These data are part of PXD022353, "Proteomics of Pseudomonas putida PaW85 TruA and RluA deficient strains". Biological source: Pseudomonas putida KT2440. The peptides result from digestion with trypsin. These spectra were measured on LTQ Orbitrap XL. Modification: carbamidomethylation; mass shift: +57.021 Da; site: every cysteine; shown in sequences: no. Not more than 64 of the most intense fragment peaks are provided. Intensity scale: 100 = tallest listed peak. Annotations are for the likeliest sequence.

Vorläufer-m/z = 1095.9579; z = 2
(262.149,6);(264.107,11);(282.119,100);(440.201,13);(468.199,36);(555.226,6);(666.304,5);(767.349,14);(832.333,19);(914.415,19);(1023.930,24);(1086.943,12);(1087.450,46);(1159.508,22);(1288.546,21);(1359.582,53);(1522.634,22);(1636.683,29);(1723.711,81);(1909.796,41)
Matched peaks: 262.149 [y2], 264.107 [b3-H2O], 282.119 [b3], 440.201 [a4], 468.199 [b4], 555.226 [b5], 666.304 [y6], 767.349 [y7], 832.333 [b7], 914.415 [y8], 1023.930 [y17 2+], 1086.943 [prec-H2O 2+], 1087.450 [prec-NH3 2+], 1159.508 [y10], 1288.546 [y11], 1359.582 [y12], 1522.634 [y13], 1636.683 [y14], 1723.711 [y15], 1909.796 [y16]
Best candidate: SGHWSNYAENMFTTSSESR
Confidence: confident, 99%
Modifications: none
Formula: C92H131N27O34S
Calculated monoisotopic mass: 2189.9072 Da
Error: -2.7 ppm
Intensity explained: 100%
Backbone bonds with an ion: 12 of 18
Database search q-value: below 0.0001
Stretches of unproven order: S1-G2, N10-M11, T14-E17, S18-R19